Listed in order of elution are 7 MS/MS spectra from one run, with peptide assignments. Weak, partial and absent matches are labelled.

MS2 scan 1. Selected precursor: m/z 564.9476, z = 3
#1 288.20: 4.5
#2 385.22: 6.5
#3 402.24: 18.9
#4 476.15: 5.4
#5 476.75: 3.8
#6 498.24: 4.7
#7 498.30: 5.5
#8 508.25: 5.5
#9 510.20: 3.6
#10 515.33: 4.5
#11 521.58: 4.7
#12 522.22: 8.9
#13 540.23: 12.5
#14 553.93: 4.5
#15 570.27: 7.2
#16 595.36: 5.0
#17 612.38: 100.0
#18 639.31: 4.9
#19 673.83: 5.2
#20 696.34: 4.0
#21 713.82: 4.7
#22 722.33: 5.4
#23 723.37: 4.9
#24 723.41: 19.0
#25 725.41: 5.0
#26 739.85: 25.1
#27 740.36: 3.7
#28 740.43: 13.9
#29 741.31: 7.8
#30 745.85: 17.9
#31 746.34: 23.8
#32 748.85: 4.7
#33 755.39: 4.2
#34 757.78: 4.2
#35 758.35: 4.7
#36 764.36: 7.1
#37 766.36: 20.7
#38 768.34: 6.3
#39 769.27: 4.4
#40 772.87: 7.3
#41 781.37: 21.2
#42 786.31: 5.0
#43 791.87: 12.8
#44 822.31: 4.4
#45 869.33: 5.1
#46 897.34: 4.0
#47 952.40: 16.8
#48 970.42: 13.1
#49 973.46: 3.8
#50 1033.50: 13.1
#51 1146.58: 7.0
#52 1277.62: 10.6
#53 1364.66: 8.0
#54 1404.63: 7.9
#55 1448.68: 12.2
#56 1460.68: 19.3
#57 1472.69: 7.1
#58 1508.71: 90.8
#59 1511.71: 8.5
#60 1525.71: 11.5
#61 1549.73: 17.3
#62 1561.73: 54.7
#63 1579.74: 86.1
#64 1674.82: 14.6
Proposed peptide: no reliable match

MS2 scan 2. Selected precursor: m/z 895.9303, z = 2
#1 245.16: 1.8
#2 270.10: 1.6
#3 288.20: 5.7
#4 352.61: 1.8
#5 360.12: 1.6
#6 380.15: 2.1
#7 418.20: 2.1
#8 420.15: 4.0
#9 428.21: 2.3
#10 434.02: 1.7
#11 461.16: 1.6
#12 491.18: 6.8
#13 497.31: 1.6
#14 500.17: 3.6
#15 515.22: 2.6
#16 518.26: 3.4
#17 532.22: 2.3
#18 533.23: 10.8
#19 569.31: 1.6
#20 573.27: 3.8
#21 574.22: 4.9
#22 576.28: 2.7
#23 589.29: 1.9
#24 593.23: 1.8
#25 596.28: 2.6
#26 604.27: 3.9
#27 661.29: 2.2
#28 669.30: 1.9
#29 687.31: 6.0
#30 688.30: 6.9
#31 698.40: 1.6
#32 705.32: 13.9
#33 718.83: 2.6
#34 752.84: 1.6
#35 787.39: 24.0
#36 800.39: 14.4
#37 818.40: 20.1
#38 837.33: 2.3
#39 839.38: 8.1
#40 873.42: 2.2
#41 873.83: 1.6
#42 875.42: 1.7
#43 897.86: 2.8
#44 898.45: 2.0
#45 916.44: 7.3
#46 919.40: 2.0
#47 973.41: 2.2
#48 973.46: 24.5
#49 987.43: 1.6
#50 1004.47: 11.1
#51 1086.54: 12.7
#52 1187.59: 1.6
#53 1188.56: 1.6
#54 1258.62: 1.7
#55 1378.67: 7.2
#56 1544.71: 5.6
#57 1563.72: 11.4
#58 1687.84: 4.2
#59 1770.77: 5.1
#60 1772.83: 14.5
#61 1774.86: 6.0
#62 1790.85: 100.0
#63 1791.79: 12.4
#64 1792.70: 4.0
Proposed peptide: INW(kyn)DATLGEPTADDLR (confidence 0.90)
Mods: oxidation to kynurenine on W3 | Precursor error: -1.2 ppm | Bonds covered: 12 of 15 | Protein match: Uncharacterized protein (Amuc_1127, B2UR68) | Protein's organism: Akkermansia muciniphila | Residues whose order the peaks leave open: P10-T11, L15-R16
Fragment matches:
#1 245.16: 1.8 ?
#2 270.10: 1.6 ?
#3 288.20: 5.7 y2
#4 352.61: 1.8 ?
#5 360.12: 1.6 ?
#6 380.15: 2.1 ?
#7 418.20: 2.1 b3
#8 420.15: 4.0 internal NW(kyn)D
#9 428.21: 2.3 ?
#10 434.02: 1.7 ?
#11 461.16: 1.6 ?
#12 491.18: 6.8 ?
#13 497.31: 1.6 ?
#14 500.17: 3.6 ?
#15 515.22: 2.6 b4-H2O
#16 518.26: 3.4 y4
#17 532.22: 2.3 ?
#18 533.23: 10.8 b4
#19 569.31: 1.6 ?
#20 573.27: 3.8 ?
#21 574.22: 4.9 ?
#22 576.28: 2.7 a5
#23 589.29: 1.9 y5
#24 593.23: 1.8 ?
#25 596.28: 2.6 ?
#26 604.27: 3.9 b5
#27 661.29: 2.2 ?
#28 669.30: 1.9 ?
#29 687.31: 6.0 b6-H2O
#30 688.30: 6.9 b6-NH3
#31 698.40: 1.6 ?
#32 705.32: 13.9 b6
#33 718.83: 2.6 ?
#34 752.84: 1.6 ?
#35 787.39: 24.0 y7
#36 800.39: 14.4 b7-H2O
#37 818.40: 20.1 b7
#38 837.33: 2.3 ?
#39 839.38: 8.1 y15++
#40 873.42: 2.2 ?
#41 873.83: 1.6 ?
#42 875.42: 1.7 b8
#43 897.86: 2.8 ?
#44 898.45: 2.0 ?
#45 916.44: 7.3 y8
#46 919.40: 2.0 ?
#47 973.41: 2.2 ?
#48 973.46: 24.5 y9
#49 987.43: 1.6 b9-NH3
#50 1004.47: 11.1 b9
#51 1086.54: 12.7 y10
#52 1187.59: 1.6 y11
#53 1188.56: 1.6 ?
#54 1258.62: 1.7 y12
#55 1378.67: 7.2 ?
#56 1544.71: 5.6 ?
#57 1563.72: 11.4 y14
#58 1687.84: 4.2 ?
#59 1770.77: 5.1 ?
#60 1772.83: 14.5 ?
#61 1774.86: 6.0 ?
#62 1790.85: 100.0 precursor
#63 1791.79: 12.4 ?
#64 1792.70: 4.0 ?

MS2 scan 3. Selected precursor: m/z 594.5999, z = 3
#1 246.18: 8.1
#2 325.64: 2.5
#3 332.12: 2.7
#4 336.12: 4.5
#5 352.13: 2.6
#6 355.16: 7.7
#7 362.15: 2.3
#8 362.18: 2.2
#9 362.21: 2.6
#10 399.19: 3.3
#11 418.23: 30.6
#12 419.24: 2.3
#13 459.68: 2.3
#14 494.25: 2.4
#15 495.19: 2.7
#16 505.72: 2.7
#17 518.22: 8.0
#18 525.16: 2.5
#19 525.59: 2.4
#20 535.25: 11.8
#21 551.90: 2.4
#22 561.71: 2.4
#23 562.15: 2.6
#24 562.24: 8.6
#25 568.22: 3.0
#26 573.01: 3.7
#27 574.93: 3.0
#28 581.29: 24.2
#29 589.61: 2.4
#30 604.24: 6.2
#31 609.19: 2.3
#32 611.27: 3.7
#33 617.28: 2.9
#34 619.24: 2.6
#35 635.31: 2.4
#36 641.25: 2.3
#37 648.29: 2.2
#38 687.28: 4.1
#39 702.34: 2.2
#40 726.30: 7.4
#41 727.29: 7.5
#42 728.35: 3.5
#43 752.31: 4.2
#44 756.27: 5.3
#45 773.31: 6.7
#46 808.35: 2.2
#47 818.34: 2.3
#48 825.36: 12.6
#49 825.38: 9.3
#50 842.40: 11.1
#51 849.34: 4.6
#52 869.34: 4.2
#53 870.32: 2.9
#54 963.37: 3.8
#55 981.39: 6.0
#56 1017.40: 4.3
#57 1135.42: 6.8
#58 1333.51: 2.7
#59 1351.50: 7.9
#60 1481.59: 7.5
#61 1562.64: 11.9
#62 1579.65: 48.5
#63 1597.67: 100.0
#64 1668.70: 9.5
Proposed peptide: LAPQEYVDNFYGDVK with an aluminium ion in place of three protons (+23.958 Da) (unlocalised) (confidence 0.90)
Protein match: Thioredoxin domain (Amuc_0147, B2ULU7) | Protein's organism: Akkermansia muciniphila
Fragment matches:
#1 246.18: 8.1 y2
#2 325.64: 2.5 ?
#3 332.12: 2.7 ?
#4 336.12: 4.5 ?
#5 352.13: 2.6 ?
#6 355.16: 7.7 ?
#7 362.15: 2.3 ?
#8 362.18: 2.2 ?
#9 362.21: 2.6 ?
#10 399.19: 3.3 ?
#11 418.23: 30.6 y4
#12 419.24: 2.3 ?
#13 459.68: 2.3 ?
#14 494.25: 2.4 ?
#15 495.19: 2.7 ?
#16 505.72: 2.7 ?
#17 518.22: 8.0 ?
#18 525.16: 2.5 ?
#19 525.59: 2.4 ?
#20 535.25: 11.8 ?
#21 551.90: 2.4 ?
#22 561.71: 2.4 ?
#23 562.15: 2.6 ?
#24 562.24: 8.6 ?
#25 568.22: 3.0 ?
#26 573.01: 3.7 ?
#27 574.93: 3.0 ?
#28 581.29: 24.2 y5
#29 589.61: 2.4 ?
#30 604.24: 6.2 ?
#31 609.19: 2.3 ?
#32 611.27: 3.7 ?
#33 617.28: 2.9 ?
#34 619.24: 2.6 ?
#35 635.31: 2.4 ?
#36 641.25: 2.3 internal PQE(al)YV
#37 648.29: 2.2 ?
#38 687.28: 4.1 ?
#39 702.34: 2.2 ?
#40 726.30: 7.4 b6
#41 727.29: 7.5 ?
#42 728.35: 3.5 y6
#43 752.31: 4.2 ?
#44 756.27: 5.3 internal PQE(al)YVD
#45 773.31: 6.7 ?
#46 808.35: 2.2 b7-NH3
#47 818.34: 2.3 ?
#48 825.36: 12.6 b7
#49 825.38: 9.3 y7-NH3
#50 842.40: 11.1 y7
#51 849.34: 4.6 ?
#52 869.34: 4.2 ?
#53 870.32: 2.9 ?
#54 963.37: 3.8 ?
#55 981.39: 6.0 ?
#56 1017.40: 4.3 ?
#57 1135.42: 6.8 ?
#58 1333.51: 2.7 ?
#59 1351.50: 7.9 ?
#60 1481.59: 7.5 ?
#61 1562.64: 11.9 ?
#62 1579.65: 48.5 y13-H2O
#63 1597.67: 100.0 y13
#64 1668.70: 9.5 y14

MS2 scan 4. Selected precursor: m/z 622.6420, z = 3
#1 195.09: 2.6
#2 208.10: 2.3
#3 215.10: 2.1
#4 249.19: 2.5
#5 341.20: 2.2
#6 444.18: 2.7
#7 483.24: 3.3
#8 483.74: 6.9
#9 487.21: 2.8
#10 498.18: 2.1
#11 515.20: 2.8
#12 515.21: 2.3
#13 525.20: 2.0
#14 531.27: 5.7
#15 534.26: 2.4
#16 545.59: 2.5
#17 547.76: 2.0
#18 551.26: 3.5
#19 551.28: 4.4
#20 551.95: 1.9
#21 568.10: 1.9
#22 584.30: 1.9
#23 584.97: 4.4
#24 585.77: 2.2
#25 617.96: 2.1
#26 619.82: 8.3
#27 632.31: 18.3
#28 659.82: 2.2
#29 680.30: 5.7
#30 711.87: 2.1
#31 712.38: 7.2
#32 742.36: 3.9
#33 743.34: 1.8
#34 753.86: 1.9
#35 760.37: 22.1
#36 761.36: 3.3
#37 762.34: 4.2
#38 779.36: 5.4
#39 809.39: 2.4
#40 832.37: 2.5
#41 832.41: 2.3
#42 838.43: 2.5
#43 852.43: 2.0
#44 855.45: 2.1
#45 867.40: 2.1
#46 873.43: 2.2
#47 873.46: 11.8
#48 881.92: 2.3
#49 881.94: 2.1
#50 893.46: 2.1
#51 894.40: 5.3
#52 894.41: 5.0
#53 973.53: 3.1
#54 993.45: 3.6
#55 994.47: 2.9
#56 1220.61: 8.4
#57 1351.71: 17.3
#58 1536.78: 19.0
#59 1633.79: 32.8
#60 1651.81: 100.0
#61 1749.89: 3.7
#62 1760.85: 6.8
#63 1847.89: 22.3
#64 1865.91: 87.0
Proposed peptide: DVDNALHEVIQTW(kyn)GHK (confidence 0.90)
Mods: oxidation to kynurenine on W13 | Precursor error: -1.4 ppm | Bonds covered: 12 of 15 | Protein match: assimilatory sulfite reductase (NADPH) (Amuc_0631, B2UPJ1) | Protein's organism: Akkermansia muciniphila | Residues whose order the peaks leave open: H7-E8, G14-K16
Fragment matches:
#1 195.09: 2.6 internal GH
#2 208.10: 2.3 ?
#3 215.10: 2.1 b2
#4 249.19: 2.5 ?
#5 341.20: 2.2 y3
#6 444.18: 2.7 b4
#7 483.24: 3.3 ?
#8 483.74: 6.9 ?
#9 487.21: 2.8 a5
#10 498.18: 2.1 b5-NH3
#11 515.20: 2.8 ?
#12 515.21: 2.3 b5
#13 525.20: 2.0 ?
#14 531.27: 5.7 y4
#15 534.26: 2.4 ?
#16 545.59: 2.5 ?
#17 547.76: 2.0 ?
#18 551.26: 3.5 ?
#19 551.28: 4.4 y14+++
#20 551.95: 1.9 ?
#21 568.10: 1.9 ?
#22 584.30: 1.9 y15+++
#23 584.97: 4.4 ?
#24 585.77: 2.2 ?
#25 617.96: 2.1 ?
#26 619.82: 8.3 y10++
#27 632.31: 18.3 y5
#28 659.82: 2.2 b12-NH3++
#29 680.30: 5.7 ?
#30 711.87: 2.1 y12++
#31 712.38: 7.2 ?
#32 742.36: 3.9 y6-H2O
#33 743.34: 1.8 y6-NH3
#34 753.86: 1.9 ?
#35 760.37: 22.1 y6
#36 761.36: 3.3 ?
#37 762.34: 4.2 ?
#38 779.36: 5.4 ?
#39 809.39: 2.4 ?
#40 832.37: 2.5 ?
#41 832.41: 2.3 ?
#42 838.43: 2.5 ?
#43 852.43: 2.0 ?
#44 855.45: 2.1 y7-H2O
#45 867.40: 2.1 ?
#46 873.43: 2.2 ?
#47 873.46: 11.8 y7
#48 881.92: 2.3 ?
#49 881.94: 2.1 ?
#50 893.46: 2.1 ?
#51 894.40: 5.3 b8
#52 894.41: 5.0 ?
#53 973.53: 3.1 ?
#54 993.45: 3.6 b9
#55 994.47: 2.9 ?
#56 1220.61: 8.4 y10-H2O
#57 1351.71: 17.3 y11
#58 1536.78: 19.0 y13
#59 1633.79: 32.8 y14-H2O
#60 1651.81: 100.0 y14
#61 1749.89: 3.7 ?
#62 1760.85: 6.8 ?
#63 1847.89: 22.3 ?
#64 1865.91: 87.0 precursor

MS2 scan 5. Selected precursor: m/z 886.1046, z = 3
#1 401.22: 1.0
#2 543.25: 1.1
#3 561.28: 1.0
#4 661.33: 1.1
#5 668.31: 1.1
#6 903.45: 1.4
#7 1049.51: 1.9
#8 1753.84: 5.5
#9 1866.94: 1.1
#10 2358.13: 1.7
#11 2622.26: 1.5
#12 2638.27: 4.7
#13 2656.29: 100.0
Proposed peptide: LGGANFTEIPINRPIC(triox)PFHNNQR (confidence 0.35); something else (confidence 0.65)
Fragment matches:
#1 401.22: 1.0 ?
#2 543.25: 1.1 b6-NH3
#3 561.28: 1.0 ?
#4 661.33: 1.1 b7
#5 668.31: 1.1 y5
#6 903.45: 1.4 b9
#7 1049.51: 1.9 ?
#8 1753.84: 5.5 y14
#9 1866.94: 1.1 y15
#10 2358.13: 1.7 y19
#11 2622.26: 1.5 ?
#12 2638.27: 4.7 ?
#13 2656.29: 100.0 precursor

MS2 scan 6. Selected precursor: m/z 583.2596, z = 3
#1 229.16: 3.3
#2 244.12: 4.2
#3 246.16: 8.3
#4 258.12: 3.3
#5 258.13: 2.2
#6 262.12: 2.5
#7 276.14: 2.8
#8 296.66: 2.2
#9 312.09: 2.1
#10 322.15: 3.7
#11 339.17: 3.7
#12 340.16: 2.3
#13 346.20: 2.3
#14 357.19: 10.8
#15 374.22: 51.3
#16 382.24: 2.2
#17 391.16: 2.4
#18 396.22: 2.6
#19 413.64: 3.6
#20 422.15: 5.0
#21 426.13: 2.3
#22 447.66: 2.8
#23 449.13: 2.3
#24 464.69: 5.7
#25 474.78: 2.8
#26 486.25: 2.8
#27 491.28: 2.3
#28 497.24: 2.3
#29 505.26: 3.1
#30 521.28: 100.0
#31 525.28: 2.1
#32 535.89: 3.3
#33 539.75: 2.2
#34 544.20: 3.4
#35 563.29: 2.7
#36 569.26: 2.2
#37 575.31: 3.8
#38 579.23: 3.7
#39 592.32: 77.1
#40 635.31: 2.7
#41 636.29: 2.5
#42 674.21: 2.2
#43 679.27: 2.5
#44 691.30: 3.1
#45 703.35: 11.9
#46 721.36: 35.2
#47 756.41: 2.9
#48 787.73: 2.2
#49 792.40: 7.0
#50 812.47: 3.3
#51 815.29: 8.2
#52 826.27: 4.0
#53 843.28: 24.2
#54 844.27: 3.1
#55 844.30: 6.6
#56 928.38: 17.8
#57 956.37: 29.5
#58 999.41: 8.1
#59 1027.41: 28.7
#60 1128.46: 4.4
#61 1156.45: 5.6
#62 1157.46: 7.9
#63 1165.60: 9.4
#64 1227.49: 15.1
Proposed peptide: YWQDPELAEAFQAR plus an aluminium ion in place of three protons (+23.958 Da), site not determined (confidence 0.90)
Protein match: Alpha-glucan phosphorylase (Amuc_0235, B2UMC9) | Protein's organism: Akkermansia muciniphila
Fragment matches:
#1 229.16: 3.3 ?
#2 244.12: 4.2 ?
#3 246.16: 8.3 y2
#4 258.12: 3.3 ?
#5 258.13: 2.2 ?
#6 262.12: 2.5 ?
#7 276.14: 2.8 ?
#8 296.66: 2.2 y5++
#9 312.09: 2.1 ?
#10 322.15: 3.7 a2
#11 339.17: 3.7 ?
#12 340.16: 2.3 ?
#13 346.20: 2.3 ?
#14 357.19: 10.8 y3-NH3
#15 374.22: 51.3 y3
#16 382.24: 2.2 ?
#17 391.16: 2.4 ?
#18 396.22: 2.6 ?
#19 413.64: 3.6 ?
#20 422.15: 5.0 ?
#21 426.13: 2.3 ?
#22 447.66: 2.8 ?
#23 449.13: 2.3 ?
#24 464.69: 5.7 ?
#25 474.78: 2.8 ?
#26 486.25: 2.8 ?
#27 491.28: 2.3 ?
#28 497.24: 2.3 ?
#29 505.26: 3.1 ?
#30 521.28: 100.0 y4
#31 525.28: 2.1 ?
#32 535.89: 3.3 ?
#33 539.75: 2.2 ?
#34 544.20: 3.4 ?
#35 563.29: 2.7 ?
#36 569.26: 2.2 ?
#37 575.31: 3.8 ?
#38 579.23: 3.7 ?
#39 592.32: 77.1 y5
#40 635.31: 2.7 ?
#41 636.29: 2.5 ?
#42 674.21: 2.2 ?
#43 679.27: 2.5 ?
#44 691.30: 3.1 y12-NH3++
#45 703.35: 11.9 y6-H2O
#46 721.36: 35.2 y6
#47 756.41: 2.9 ?
#48 787.73: 2.2 ?
#49 792.40: 7.0 y7
#50 812.47: 3.3 ?
#51 815.29: 8.2 a6
#52 826.27: 4.0 b6-NH3
#53 843.28: 24.2 b6
#54 844.27: 3.1 ?
#55 844.30: 6.6 ?
#56 928.38: 17.8 a7
#57 956.37: 29.5 b7
#58 999.41: 8.1 a8
#59 1027.41: 28.7 b8
#60 1128.46: 4.4 a9
#61 1156.45: 5.6 b9
#62 1157.46: 7.9 b9 iso1
#63 1165.60: 9.4 ?
#64 1227.49: 15.1 b10

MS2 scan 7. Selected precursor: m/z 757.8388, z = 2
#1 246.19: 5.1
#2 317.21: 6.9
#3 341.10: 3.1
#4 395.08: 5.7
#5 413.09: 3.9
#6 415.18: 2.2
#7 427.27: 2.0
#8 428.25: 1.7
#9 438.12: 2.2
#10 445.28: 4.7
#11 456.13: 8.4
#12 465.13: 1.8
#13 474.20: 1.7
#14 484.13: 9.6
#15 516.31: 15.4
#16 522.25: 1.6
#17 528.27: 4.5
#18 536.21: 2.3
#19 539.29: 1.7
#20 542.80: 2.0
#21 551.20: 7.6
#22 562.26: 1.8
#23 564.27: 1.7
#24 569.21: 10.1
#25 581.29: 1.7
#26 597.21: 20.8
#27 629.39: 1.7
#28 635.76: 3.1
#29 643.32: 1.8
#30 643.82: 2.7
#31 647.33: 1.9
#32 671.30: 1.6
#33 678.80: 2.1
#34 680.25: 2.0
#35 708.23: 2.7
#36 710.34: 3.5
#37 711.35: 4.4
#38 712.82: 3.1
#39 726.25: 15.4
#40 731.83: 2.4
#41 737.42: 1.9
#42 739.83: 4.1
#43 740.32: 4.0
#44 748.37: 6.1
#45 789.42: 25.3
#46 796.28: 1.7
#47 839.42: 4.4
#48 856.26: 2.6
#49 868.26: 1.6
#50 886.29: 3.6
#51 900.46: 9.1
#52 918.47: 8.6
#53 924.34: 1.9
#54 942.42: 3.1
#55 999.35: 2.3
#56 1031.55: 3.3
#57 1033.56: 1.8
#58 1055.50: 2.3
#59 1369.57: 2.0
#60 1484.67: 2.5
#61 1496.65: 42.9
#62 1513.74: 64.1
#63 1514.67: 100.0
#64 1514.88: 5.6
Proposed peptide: SADDALEC(cam)IAQAVK and an aluminium ion in place of three protons (+23.958 Da), position not fixed by the fragments (confidence 0.90)
Fragment matches:
#1 246.19: 5.1 y2
#2 317.21: 6.9 y3
#3 341.10: 3.1 ?
#4 395.08: 5.7 b4-H2O
#5 413.09: 3.9 b4
#6 415.18: 2.2 ?
#7 427.27: 2.0 y4-H2O
#8 428.25: 1.7 y4-NH3
#9 438.12: 2.2 ?
#10 445.28: 4.7 y4
#11 456.13: 8.4 a5
#12 465.13: 1.8 ?
#13 474.20: 1.7 internal ALEC(cam)
#14 484.13: 9.6 b5
#15 516.31: 15.4 y5
#16 522.25: 1.6 ?
#17 528.27: 4.5 ?
#18 536.21: 2.3 ?
#19 539.29: 1.7 ?
#20 542.80: 2.0 y10-H2O++
#21 551.20: 7.6 ?
#22 562.26: 1.8 ?
#23 564.27: 1.7 ?
#24 569.21: 10.1 a6
#25 581.29: 1.7 ?
#26 597.21: 20.8 b6
#27 629.39: 1.7 y6
#28 635.76: 3.1 ?
#29 643.32: 1.8 ?
#30 643.82: 2.7 ?
#31 647.33: 1.9 ?
#32 671.30: 1.6 ?
#33 678.80: 2.1 y12++
#34 680.25: 2.0 ?
#35 708.23: 2.7 ?
#36 710.34: 3.5 ?
#37 711.35: 4.4 ?
#38 712.82: 3.1 ?
#39 726.25: 15.4 b7
#40 731.83: 2.4 ?
#41 737.42: 1.9 ?
#42 739.83: 4.1 ?
#43 740.32: 4.0 ?
#44 748.37: 6.1 ?
#45 789.42: 25.3 y7
#46 796.28: 1.7 ?
#47 839.42: 4.4 ?
#48 856.26: 2.6 ?
#49 868.26: 1.6 b8-H2O
#50 886.29: 3.6 b8
#51 900.46: 9.1 y8-H2O
#52 918.47: 8.6 y8
#53 924.34: 1.9 ?
#54 942.42: 3.1 ?
#55 999.35: 2.3 b9
#56 1031.55: 3.3 y9
#57 1033.56: 1.8 ?
#58 1055.50: 2.3 ?
#59 1369.57: 2.0 ?
#60 1484.67: 2.5 ?
#61 1496.65: 42.9 ?
#62 1513.74: 64.1 ?
#63 1514.67: 100.0 precursor
#64 1514.88: 5.6 ?

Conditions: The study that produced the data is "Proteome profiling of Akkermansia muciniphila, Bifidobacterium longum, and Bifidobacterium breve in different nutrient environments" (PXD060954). The sample derives from Akkermansia muciniphila ATCC BAA-835. Conditions of this sample: strain: ATCC BAA-835; treatment: monoculture; medium: BHI base medium; material: cell pellet; time: 24 h. Digestion: trypsin. MS used: timsTOF Pro.